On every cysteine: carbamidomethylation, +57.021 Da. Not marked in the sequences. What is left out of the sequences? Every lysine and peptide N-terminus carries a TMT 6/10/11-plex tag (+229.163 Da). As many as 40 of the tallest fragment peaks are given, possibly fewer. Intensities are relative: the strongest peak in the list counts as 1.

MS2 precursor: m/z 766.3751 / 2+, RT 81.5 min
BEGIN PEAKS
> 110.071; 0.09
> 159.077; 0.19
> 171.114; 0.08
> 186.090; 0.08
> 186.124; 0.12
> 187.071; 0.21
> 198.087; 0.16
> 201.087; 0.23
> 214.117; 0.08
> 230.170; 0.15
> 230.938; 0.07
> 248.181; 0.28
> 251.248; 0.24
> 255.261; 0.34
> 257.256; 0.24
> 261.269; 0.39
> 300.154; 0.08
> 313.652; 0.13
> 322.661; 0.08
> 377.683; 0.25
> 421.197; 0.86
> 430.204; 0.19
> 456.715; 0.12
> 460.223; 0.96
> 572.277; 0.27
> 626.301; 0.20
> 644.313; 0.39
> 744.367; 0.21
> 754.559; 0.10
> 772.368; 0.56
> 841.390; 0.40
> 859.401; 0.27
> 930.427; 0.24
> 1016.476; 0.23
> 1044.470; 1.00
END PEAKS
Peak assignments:
460.223	b(2) +DD
644.313	b(4) +PS
772.368	b(5) +Q
859.401	b(6) +S
930.427	b(7) +A
1044.470	b(8) +N
201.087	y(2)-H2O
626.301	b(4)-H2O
841.390	b(6)-H2O
159.077	SA internal
171.114	LG internal
186.124	NV-CO internal
187.071	GE internal
214.117	NV internal
300.154	LGE internal
230.170	intact tag
Candidate peptides:
1. DDPSQSANVLGEA (confidence 99%)
Chemical formula: C60[13C]4H103N16[15N]O26; Theoretical neutral mass: 1530.7365 Da; Backbone bonds with an ion: 6 of 12; Protein: Immunoglobulin G-binding protein A (spa, P38507); Position in protein: 70-82; Protein's organism: Staphylococcus aureus; Neutral mass: 1530.736 Da; Specificity: one end was not made by the enzyme; Stretches of unproven order: D1-D2, P3-S4, V9-A13

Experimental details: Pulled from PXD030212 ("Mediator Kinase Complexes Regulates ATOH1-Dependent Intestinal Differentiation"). Material from Mus musculus was analysed. Organoids lysed in NTEN buffer with protease/phosphatase inhibitors; immunoprecipitation with MED1, MED12, ARID1A or IgG on Protein A/G Dynabeads; TMT isobaric labelling; MS2 acquisition on Orbitrap Exploris 480. Conditions of this sample: material: small intestinal organoids. Peptides were produced with trypsin as the protease. Instrument of acquisition: Orbitrap Exploris 480.